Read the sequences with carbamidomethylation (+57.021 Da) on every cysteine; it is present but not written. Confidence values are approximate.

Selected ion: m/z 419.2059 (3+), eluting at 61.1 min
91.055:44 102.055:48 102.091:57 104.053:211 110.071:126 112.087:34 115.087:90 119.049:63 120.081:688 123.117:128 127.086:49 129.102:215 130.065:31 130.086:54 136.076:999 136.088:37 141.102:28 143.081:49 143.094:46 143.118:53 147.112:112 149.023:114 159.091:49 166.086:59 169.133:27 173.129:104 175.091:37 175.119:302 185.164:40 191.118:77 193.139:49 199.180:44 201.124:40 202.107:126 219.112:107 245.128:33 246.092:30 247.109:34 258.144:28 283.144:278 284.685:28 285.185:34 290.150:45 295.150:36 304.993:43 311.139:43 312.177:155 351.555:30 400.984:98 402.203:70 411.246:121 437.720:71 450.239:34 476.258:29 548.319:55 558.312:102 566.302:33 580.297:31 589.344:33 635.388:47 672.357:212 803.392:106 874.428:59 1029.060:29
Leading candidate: YFAAMNFVHR (almost certain, 99%)
Modified residues: none
Matched intensity: 64%
Bond coverage: 8 of 9
Ions assigned:
136.076  imm. Y
120.081  imm. F
175.119  y1
283.144  a2
672.357  y5
104.053  imm. M
312.177  y2
110.071  imm. H
411.246  y3
219.112  internal FA
803.392  y6
558.312  y4
115.087  internal AA-CO
191.118  internal FA-CO
437.720  y7²⁺
402.203  y6²⁺
874.428  y7
143.081  internal AA
290.150  internal FAA
311.139  b2
295.150  y2-NH3
112.087  imm. R-NH3
246.092  internal MN

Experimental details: Digestion protease: trypsin. Instrument used: Q Exactive HF-X. Fragmentation used: HCD.